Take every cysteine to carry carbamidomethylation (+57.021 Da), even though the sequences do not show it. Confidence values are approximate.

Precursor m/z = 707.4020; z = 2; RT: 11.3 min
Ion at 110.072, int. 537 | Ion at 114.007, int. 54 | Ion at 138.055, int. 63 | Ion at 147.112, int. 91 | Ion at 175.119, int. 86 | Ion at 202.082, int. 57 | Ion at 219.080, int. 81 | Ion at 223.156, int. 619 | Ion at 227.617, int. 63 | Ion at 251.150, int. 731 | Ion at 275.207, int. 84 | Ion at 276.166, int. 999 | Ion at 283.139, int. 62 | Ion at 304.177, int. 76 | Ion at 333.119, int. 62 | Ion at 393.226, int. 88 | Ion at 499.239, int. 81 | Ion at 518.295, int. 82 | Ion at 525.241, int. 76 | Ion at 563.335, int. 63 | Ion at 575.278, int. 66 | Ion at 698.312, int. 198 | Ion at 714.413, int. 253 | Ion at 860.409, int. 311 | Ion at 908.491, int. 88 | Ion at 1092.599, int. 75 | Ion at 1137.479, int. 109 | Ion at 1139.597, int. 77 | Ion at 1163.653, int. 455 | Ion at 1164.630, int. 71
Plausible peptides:
* HLAAIGHPVAGDKK, 0.99
Mods: none; Molecular formula: C63H104N20O17; Calculated monoisotopic mass: 1412.7888 Da; Error: +0.4 ppm; Explained intensity: 58%; Bond coverage: 9 of 13; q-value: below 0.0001; Taxon: Myxococcus xanthus; Residues whose order the peaks leave open: H1-L2, P8-V9, A10-D12
Annotated peaks:
110.072,Imm-H
147.112,y1
223.156,a2
251.150,b2
275.207,y2
304.177,b3-H2O
393.226,b4
518.295,y5
563.335,b6
714.413,y7
908.491,y9
1092.599,y11
1139.597,b12
1163.653,y12

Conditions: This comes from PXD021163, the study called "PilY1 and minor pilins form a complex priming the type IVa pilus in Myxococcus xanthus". The material is from Myxococcus xanthus DK 1622. Conditions of this sample: strain: DK1622 derivative. Cleaved with trypsin. Instrument = Q Exactive.